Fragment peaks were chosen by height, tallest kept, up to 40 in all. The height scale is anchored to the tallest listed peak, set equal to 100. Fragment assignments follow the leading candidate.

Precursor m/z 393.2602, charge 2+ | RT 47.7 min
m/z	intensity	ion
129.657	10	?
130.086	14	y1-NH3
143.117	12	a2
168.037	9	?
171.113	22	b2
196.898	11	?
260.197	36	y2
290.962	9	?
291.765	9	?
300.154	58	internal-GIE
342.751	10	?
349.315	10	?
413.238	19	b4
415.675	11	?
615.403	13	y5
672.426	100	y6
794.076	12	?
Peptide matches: {"IGIEIIK": "80%"}
Measured neutral mass: 784.506 Da

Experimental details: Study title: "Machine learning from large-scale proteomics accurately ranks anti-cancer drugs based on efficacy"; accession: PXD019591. The sample was obtained from Homo sapiens. The protease used was trypsin. Source instrument: Q Exactive Plus.